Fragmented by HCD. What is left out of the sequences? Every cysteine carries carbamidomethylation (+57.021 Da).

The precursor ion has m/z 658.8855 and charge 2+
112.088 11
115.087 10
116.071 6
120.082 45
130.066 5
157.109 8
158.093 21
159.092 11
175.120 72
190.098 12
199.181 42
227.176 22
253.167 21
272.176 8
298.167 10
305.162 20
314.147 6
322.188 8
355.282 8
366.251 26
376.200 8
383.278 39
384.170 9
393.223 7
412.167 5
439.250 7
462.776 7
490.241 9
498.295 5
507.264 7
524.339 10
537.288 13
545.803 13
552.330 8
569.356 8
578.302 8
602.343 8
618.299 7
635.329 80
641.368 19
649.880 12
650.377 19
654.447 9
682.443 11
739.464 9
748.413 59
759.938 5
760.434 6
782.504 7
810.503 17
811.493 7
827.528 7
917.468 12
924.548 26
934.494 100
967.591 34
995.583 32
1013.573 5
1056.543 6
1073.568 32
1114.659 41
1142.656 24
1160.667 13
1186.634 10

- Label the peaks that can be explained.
  y1 +R = 175.12 | y2 +F = 322.19 | y3 +A = 393.22 | y5 +AN = 578.30 | y6 +G = 635.33 | y7 +L = 748.41 | y8 +W = 934.49 | y9 2+ +R = 545.80 | y10 2+ +L = 602.34 | b2 +LL = 227.18 | b3 +R = 383.28 | b4 +W = 569.36 | b5 +L = 682.44 | b6 +G = 739.46 | b7 +A = 810.50 | b8 +N = 924.55 | b8 2+ = 462.78 | b9 +A = 995.58 | b9 2+ = 498.30 | b10 +F = 1142.66 | y1-H2O = 157.11 | y1-NH3 = 158.09 | y2-NH3 = 305.16 | y3-NH3 = 376.20 | y4-NH3 = 490.24 | y6-NH3 = 618.30 | y8-NH3 = 917.47 | y9-NH3 = 1073.57 | y9-NH3 2+ = 537.29 | b3-NH3 = 366.25 | b4-NH3 = 552.33 | a2 = 199.18 | a3 = 355.28 | a5 = 654.45 | a7 = 782.50 | a9 = 967.59 | a10 = 1114.66 | p-H2O 2+ = 649.88 | p-NH3 2+ = 650.38 | int(GANA) = 314.15 | immonium R-NH3 = 112.09 | immonium F = 120.08 | immonium W = 159.09

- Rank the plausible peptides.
  LLRWLGANAFR, probability 0.99

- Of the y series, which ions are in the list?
  y1, y2, y3, y5, y6, y7, y8, y9 and y10.

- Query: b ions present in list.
  b2, b3, b4, b5, b6, b7, b8, b9 and b10.

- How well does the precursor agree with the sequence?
  The m/z should be 658.8829 in theory, so the error is +3.9 ppm.

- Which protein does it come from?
  Beta-glucuronidase (GUSB, P08236), residues 372 to 382.